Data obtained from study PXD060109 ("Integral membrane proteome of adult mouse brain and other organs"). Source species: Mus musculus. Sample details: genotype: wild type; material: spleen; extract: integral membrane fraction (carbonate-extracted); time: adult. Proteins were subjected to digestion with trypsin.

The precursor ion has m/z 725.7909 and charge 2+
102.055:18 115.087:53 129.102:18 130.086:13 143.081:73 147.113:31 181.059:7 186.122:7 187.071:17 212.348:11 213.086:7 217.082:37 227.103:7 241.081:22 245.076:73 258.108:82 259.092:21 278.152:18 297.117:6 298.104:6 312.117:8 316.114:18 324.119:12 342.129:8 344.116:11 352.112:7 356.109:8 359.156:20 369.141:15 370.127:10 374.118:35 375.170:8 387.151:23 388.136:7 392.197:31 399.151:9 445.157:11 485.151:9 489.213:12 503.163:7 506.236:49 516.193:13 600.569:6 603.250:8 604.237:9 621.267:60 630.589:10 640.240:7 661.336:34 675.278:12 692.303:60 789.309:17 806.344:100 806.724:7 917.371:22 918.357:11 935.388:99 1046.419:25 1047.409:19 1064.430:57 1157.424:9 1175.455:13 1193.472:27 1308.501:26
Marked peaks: 102.06: E immonium, 115.09: a2+, 129.10: y1-H2O+, 130.09: y1-NH3+, 143.08: b2+, 147.11: y1+, 187.07: internal AD, 217.08: internal DE-CO, 241.08: internal EE-H2O, 245.08: internal DE, 258.11: b3+, 259.09: internal EE, 278.15: y2+, 298.10: internal ADE-H2O, 316.11: internal ADE, 356.11: internal DEE-H2O, 359.16: a4+, 369.14: b4-H2O+, 370.13: internal EEE-H2O, 374.12: internal DEE, 375.17: y3-NH3+, 387.15: b4+, 388.14: internal EEE, 392.20: y3+, 445.16: internal ADEE, 489.21: y4-NH3+, 503.16: internal DEEE, 506.24: y4+, 516.19: b5+, 603.25: y5-H2O+, 604.24: y5-NH3+, 621.27: y5+, 675.28: y6-NH3+, 692.30: y6+, 806.34: y7+, 917.37: y8-H2O+, 918.36: y8-NH3+, 935.39: y8+, 1046.42: y9-H2O+, 1047.41: y9-NH3+, 1064.43: y9+, 1175.46: y10-H2O+, 1193.47: y10+, 1308.50: y11+
Match: AADEEENADNNMK, 99%
Modified residues: none; Formula: C55H87N17O27S; Monoisotopic mass: 1449.5678 Da; Mass error: -0.4 ppm; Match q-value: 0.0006; From protein: Transferrin receptor protein 1 (Tfrc, Q62351); Organism: Mus musculus; Peptide ends: one end was not made by the enzyme